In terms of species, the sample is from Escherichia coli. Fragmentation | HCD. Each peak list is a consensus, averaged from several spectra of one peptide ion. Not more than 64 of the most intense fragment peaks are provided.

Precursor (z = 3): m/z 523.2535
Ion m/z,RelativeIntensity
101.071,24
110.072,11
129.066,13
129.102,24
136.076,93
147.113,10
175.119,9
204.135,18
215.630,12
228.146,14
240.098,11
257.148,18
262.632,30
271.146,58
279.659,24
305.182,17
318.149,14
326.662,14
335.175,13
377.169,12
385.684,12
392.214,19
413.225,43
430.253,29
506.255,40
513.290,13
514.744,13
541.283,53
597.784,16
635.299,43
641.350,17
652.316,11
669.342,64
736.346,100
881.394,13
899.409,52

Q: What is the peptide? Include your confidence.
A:
1) ARANQQYTENSTGK | high, 99%

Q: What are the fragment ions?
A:
  147.113 y1 +K
  204.135 y2 +G
  305.182 y3 +T
  392.214 y4 +S
  506.255 y5 +N
  635.299 y6 +E
  736.346 y7 +T
  899.409 y8 +Y
  228.146 b2 +AR
  413.225 b4 +AN
  541.283 b5 +Q
  271.146 b5²⁺
  669.342 b6 +Q
  335.175 b6²⁺
  129.102 y1-H2O
  881.394 y8-H2O
  262.632 b5-NH3²⁺
  652.316 b6-NH3
  326.662 b6-NH3²⁺
  513.290 a5
  641.350 a6
  101.071 imm(Q)
  136.076 imm(Y)

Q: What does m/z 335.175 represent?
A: The peak at m/z 335.175 is b6²⁺: the first 6 residues (ARANQQ), charge 2+.

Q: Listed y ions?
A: y1, y2, y3, y4, y5, y6, y7 and y8.

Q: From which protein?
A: Putative uncharacterized protein YdfE (ydfE, Q47138), residues 218 to 231.

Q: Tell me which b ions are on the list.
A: b2, b4, b5 and b6.